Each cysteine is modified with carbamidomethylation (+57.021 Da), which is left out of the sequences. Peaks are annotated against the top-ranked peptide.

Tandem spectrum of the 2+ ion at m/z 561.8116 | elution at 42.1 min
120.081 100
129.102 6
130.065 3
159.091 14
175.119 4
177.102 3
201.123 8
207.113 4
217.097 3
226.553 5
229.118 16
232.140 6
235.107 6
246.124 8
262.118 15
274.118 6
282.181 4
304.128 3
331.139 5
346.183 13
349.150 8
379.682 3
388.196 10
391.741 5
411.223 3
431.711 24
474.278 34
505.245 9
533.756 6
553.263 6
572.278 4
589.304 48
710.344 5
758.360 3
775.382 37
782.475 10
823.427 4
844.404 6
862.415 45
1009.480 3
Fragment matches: 175.119 y1; 710.344 y6; 823.427 y7; 201.123 b2; 282.181 b3-H2O
Best hit: VTVIYEATAR 90%
Calculated monoisotopic mass: 1121.6081 Da; Share of listed intensity explained: 5%; Bonds covered: 4 of 9; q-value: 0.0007; Taxon: Fervidobacterium pennivorans; Stretches of unproven order: V1-T2, Y5-A9

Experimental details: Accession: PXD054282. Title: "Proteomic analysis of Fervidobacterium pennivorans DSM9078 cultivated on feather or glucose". The biological source of the sample is Fervidobacterium pennivorans DSM 9078. Proteins were subjected to digestion with trypsin. Data were collected on Orbitrap Exploris 480.